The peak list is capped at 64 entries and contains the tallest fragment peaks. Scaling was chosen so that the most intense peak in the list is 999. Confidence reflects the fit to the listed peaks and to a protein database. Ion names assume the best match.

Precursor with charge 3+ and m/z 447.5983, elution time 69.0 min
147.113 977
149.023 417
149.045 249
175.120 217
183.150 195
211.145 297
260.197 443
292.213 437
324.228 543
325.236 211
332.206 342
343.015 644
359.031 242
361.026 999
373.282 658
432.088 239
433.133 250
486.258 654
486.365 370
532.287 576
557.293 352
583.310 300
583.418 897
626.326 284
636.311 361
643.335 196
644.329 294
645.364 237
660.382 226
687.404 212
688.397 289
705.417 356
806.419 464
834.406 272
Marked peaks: [(147.113, "y1"), (260.197, "y2"), (373.282, "y3"), (486.365, "y4"), (583.418, "y5"), (292.213, "y5++"), (486.258, "b4"), (557.293, "b5"), (644.329, "b6"), (183.150, "internal PL-CO"), (211.145, "internal PL"), (324.228, "internal PLL")]
Putative peptide: KIEDASNPLLLK
ID confidence: 99%
Modified residues: none
Formula: C60H105N15O19
Theoretical neutral mass: 1339.7711 Da
Error: +1.5 ppm
Share of listed intensity explained: 45%
Protein match: MAP kinase-activated protein kinase 2 (Mapkapk2, P49138)
Order not fixed by the main ion series: K1-D4

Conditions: Species sampled: Mus musculus. Enzymatic digestion was performed using trypsin. Fragmentation: HCD; instrument: Orbitrap Exploris 480.